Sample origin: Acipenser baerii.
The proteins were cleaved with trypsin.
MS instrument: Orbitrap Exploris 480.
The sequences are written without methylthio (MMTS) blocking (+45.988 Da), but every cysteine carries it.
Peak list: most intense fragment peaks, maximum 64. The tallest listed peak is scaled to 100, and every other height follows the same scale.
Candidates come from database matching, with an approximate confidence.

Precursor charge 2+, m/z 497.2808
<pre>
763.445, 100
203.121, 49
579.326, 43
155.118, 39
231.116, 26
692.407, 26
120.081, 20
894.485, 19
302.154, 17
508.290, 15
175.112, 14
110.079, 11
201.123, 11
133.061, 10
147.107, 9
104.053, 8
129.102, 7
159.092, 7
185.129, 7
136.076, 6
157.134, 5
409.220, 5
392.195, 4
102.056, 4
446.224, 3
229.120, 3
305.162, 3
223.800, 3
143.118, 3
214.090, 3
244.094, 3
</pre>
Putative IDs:
#1 VMALAVSFR	99%
Mods: none | Chemical formula: C45H76N12O11S | Monoisotopic mass: 992.5477 Da | Precursor mass error: -0.7 ppm | Share of listed intensity explained: 72% | Backbone bonds with an ion: 6 of 8 | Precursor neutral mass: 992.547 Da | Stretches of unproven order: S7-R9
Assigned peaks: 409.220 (y3), 508.290 (y4), 579.326 (y5), 692.407 (y6), 763.445 (y7), 894.485 (y8), 231.116 (b2), 302.154 (b3), 305.162 (y2-NH3), 392.195 (y3-NH3), 203.121 (a2), 157.134 (int AL-CO), 185.129 (int AL), 104.053 (immonium M), 120.081 (immonium F)